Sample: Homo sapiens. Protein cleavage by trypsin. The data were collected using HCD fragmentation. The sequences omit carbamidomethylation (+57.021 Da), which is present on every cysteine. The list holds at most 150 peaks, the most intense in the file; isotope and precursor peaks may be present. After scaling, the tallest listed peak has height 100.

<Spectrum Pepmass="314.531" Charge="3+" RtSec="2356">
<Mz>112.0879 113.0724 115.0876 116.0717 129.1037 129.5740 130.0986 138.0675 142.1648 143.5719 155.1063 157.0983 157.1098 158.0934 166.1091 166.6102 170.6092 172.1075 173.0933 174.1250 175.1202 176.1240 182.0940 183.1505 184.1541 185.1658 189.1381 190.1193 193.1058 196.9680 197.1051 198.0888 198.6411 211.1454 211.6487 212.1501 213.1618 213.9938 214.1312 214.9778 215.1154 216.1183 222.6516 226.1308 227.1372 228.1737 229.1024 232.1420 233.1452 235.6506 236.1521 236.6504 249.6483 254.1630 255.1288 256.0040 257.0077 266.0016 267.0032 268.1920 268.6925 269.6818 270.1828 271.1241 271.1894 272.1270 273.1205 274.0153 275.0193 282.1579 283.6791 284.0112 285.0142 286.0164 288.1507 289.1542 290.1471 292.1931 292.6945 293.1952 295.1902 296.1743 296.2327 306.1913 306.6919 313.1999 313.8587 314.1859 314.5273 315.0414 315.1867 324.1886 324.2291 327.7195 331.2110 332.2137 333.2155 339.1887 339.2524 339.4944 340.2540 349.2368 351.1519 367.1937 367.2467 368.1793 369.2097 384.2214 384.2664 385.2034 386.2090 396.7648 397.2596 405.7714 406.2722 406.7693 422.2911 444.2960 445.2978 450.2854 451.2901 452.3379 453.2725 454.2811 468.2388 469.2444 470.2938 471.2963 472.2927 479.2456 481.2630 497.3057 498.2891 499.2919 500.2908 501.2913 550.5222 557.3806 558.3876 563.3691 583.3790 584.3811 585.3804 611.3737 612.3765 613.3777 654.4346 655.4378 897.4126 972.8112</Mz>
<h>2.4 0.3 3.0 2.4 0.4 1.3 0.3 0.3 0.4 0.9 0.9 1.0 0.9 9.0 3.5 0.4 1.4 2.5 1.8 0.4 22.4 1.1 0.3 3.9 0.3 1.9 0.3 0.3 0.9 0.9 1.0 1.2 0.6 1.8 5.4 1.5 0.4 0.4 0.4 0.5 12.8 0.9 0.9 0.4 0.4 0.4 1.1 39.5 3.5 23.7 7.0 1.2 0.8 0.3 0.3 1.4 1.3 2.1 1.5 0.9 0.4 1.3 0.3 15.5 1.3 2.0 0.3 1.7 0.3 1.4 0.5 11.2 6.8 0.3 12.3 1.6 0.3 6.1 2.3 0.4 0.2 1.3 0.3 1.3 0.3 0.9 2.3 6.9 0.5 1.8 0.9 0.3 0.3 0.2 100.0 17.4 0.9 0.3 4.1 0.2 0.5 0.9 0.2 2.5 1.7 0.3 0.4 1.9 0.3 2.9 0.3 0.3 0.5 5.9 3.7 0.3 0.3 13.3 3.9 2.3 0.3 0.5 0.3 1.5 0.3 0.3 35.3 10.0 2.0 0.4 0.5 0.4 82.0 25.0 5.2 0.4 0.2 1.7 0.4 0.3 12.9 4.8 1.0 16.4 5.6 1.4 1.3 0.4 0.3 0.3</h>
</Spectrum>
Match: MRPLIVGR (prob. 99%)
Mods: none
Species: Homo sapiens
Precursor neutral mass: 940.571 Da
What each peak is:
112.0879: R-NH3 immonium
129.1037: int. VG-CO
157.0983: int. VG
157.1098: y1-H2O
158.0934: y1-NH3
166.1091: y3^2
166.6102: y3^2 13C
175.1202: y1
176.1240: y1 13C
183.1505: int. PL-CO
184.1541: int. PL-CO 13C
185.1658: int. IV-CO
193.1058: b3^2
211.1454: int. PL
213.1618: int. IV
214.1312: y2-H2O
215.1154: y2-NH3
216.1183: y2-NH3 13C
222.6516: y4^2
232.1420: y2
233.1452: y2 13C
249.6483: b4^2
254.1630: int. RP
270.1828: int. IVG
271.1241: b2-NH3
272.1270: b2-NH3 13C
288.1507: b2
289.1542: b2 13C
306.1913: b5^2
306.6919: b5^2 13C
313.1999: y3-H2O
324.2291: int. PLI
327.7195: y6^2
331.2110: y3
332.2137: y3 13C
333.2155: y3 13C2
367.1937: b3-H2O
367.2467: int. RPL
368.1793: b3-NH3
385.2034: b3
386.2090: b3 13C
397.2596: y7-NH3^2
405.7714: y7^2
406.2722: y7^2 13C
444.2960: y4
445.2978: y4 13C
470.2938: a4
471.2963: a4 13C
481.2630: b4-NH3
498.2891: b4
499.2919: b4 13C
500.2908: b4 13C2
501.2913: b4 13C3
557.3806: y5
558.3876: y5 13C
583.3790: a5
584.3811: a5 13C
585.3804: a5 13C2
611.3737: b5
612.3765: b5 13C
613.3777: b5 13C2
654.4346: y6
655.4378: y6 13C